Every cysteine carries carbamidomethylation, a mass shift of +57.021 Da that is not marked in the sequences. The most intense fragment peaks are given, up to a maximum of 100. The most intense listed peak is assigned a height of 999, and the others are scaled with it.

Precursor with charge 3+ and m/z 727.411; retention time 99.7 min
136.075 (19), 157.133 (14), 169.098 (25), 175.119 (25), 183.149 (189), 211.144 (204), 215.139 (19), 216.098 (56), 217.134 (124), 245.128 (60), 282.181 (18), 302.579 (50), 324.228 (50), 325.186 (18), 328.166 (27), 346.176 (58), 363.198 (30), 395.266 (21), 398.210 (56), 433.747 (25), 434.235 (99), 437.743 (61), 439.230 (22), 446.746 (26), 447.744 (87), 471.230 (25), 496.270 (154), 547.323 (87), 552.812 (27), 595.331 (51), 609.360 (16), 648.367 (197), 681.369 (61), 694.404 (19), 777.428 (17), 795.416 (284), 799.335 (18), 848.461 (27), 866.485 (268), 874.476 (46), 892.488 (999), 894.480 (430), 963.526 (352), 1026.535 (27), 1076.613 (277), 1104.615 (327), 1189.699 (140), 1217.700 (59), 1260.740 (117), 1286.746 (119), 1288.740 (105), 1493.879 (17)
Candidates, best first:
1. AENRPLNVPLIAPFTIATSR - 99%
PTMs: none
Chemical formula: C98H162N28O28
Share of listed intensity explained: 92%
Backbone bonds with an ion: 13 of 19
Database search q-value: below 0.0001
Protein's organism: Cajanus cajan
Order not fixed by the main ion series: A1-R4, P5-L6, P13-F14, T18-S19
Peak labels: 169.098 is internal AP, 175.119 is y1, 183.149 is internal PL-CO, 211.144 is internal PL, 215.139 is internal TI, 245.128 is y2-NH3, 282.181 is internal IAP, 324.228 is internal PLI, 325.186 is internal PLN, 346.176 is y3-NH3, 363.198 is y3, 395.266 is internal PLIA, 398.210 is b7 2+, 434.235 is y4, 437.743 is y8-H2O 2+, 439.230 is b8-NH3 2+, 446.746 is y8 2+, 447.744 is b8 2+, 471.230 is b4, 496.270 is b9 2+, 547.323 is y5, 552.812 is b10 2+, 609.360 is b11 2+, 648.367 is y6, 681.369 is b6, 777.428 is y7-H2O, 795.416 is b7, 866.485 is a8, 874.476 is y8-H2O, 892.488 is y8, 894.480 is b8, 963.526 is y9, 1076.613 is y10, 1104.615 is b10, 1189.699 is y11, 1217.700 is b11, 1260.740 is a12, 1286.746 is y12, 1288.740 is b12

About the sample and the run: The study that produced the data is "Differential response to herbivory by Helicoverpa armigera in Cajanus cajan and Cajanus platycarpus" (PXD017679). Biological source: Cajanus cajan. Peptides were produced with trypsin as the protease. Instrument = Q Exactive HF.